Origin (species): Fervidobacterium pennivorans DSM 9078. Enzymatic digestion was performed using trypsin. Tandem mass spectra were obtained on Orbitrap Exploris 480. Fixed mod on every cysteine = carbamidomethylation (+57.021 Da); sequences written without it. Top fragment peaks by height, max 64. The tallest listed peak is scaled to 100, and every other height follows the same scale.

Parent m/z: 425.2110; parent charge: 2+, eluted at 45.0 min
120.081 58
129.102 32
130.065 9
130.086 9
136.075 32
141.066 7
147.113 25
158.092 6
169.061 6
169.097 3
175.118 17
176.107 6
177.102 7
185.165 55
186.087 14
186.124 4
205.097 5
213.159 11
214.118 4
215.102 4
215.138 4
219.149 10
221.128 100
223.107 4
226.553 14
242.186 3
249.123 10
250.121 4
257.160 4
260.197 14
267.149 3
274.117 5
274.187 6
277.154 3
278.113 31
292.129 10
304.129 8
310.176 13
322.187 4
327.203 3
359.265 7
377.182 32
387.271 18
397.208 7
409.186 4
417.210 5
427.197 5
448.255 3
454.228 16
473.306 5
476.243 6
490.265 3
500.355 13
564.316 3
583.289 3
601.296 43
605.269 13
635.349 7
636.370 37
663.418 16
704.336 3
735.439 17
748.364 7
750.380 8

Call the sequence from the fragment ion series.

The 2+ precursor at m/z 425.2110 corresponds to a neutral mass of 848.407 Da.

Beginning at water plus a proton (19.018), read the y ions from the C-terminus:
y1 147.113: +128.095 = K
y2 310.176: +163.063 = Y
y3 397.208: +87.032 = S
y4 454.228: +57.020 = G
y5 601.296: +147.068 = F
y6 748.364: +147.068 = F
Remaining mass between the last y ion and MH+: 101.05 = T

The spectrum is assigned to TFFGSYK, calculated mass 848.407 Da.

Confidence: 99%
Marked peaks:
* 147.113 = y1
* 310.176 = y2
* 397.208 = y3
* 454.228 = y4
* 601.296 = y5
* 748.364 = y6
* 249.123 = b2
* 129.102 = y1-H2O
* 130.086 = y1-NH3
* 583.289 = y5-H2O
* 221.128 = a2
* 274.117 = internal FGS-H2O
* 292.129 = internal FGS
* 120.081 = immonium F
* 136.075 = immonium Y